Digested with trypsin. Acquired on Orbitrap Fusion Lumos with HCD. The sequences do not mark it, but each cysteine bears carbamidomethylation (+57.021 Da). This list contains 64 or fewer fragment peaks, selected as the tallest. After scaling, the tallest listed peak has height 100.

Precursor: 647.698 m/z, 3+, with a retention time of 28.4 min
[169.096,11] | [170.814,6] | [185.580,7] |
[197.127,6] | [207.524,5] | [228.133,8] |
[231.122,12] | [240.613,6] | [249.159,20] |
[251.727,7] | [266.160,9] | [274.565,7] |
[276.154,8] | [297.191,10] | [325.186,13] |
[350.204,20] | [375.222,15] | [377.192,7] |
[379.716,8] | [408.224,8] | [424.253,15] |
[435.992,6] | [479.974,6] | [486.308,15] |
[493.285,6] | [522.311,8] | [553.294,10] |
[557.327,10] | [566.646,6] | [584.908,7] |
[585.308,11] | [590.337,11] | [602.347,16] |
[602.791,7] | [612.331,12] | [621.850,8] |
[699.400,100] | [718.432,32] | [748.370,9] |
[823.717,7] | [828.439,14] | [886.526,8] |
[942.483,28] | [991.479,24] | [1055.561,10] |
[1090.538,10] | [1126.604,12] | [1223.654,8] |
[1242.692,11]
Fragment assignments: 699.400 is y7 | 718.432 is b6 | 942.483 is y9 | 350.204 is y7^2 | 602.347 is y6 | 424.253 is int(PGGIV) | 375.222 is y3 | 828.439 is y8 | 325.186 is int(PGGI) | 1126.604 is y11 | 612.331 is y12^2 | 169.096 is int(PA) | 1242.692 is b11 | 1055.561 is y10 | 557.327 is b10^2 | 553.294 is int(PGGIVE) | 266.160 is b2 | 276.154 is y2 | 886.526 is b8 | 621.850 is b11^2 | 522.311 is b4 | 1223.654 is y12 | 228.133 is int(LN) | 377.192 is b3-NH3 | 197.127 is int(PV)
First choice: KHQKPVPALNQ[+0.9840]PGGIVEK, high, 98%
Elemental formula: C87H145N25O25
Share of listed intensity explained: 64%
Bonds covered: 11 of 17
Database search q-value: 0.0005
Precursor neutral mass: 1940.072 Da